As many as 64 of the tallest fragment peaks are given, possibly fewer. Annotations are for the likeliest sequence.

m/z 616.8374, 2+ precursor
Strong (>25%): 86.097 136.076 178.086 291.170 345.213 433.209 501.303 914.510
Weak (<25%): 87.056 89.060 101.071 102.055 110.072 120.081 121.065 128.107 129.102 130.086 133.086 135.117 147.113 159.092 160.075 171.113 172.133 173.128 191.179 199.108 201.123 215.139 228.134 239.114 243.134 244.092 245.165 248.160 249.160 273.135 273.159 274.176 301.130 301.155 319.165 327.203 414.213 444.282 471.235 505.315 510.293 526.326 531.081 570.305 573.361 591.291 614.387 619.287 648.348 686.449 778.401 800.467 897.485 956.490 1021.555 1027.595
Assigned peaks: [(147.113, "y1+"), (248.160, "y2+"), (345.213, "y3+"), (444.282, "y4+"), (501.303, "y5+"), (614.387, "y6+"), (800.467, "y7+"), (914.510, "y8+"), (1027.595, "y9+"), (319.165, "b2+"), (433.209, "b3+"), (619.287, "b4+"), (129.102, "y1-H2O+"), (130.086, "y1-NH3+"), (327.203, "y3-H2O+"), (897.485, "y8-NH3+"), (301.155, "b2-H2O+"), (178.086, "a1+"), (291.170, "a2+"), (591.291, "a4+"), (171.113, "int IG"), (199.108, "int PT"), (228.134, "int LN"), (273.135, "int NW-CO"), (301.130, "int NW"), (414.213, "int LNW"), (471.235, "int NWIG"), (86.097, "imm. L/I"), (87.056, "imm. N"), (136.076, "imm. Y"), (159.092, "imm. W")]
Candidates: {"[+42.0106]-YLNWIGVPTK": 0.99}
Elemental formula: C60H89N13O15; Mass error: +0.1 ppm; Matched intensity: 76%; Bond coverage: 9 of 9; Precursor neutral mass: 1231.660 Da; Residues whose order the peaks leave open: none

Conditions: The sample comes from Homo sapiens. Peptides were produced with trypsin as the protease. Ions fragmented via HCD.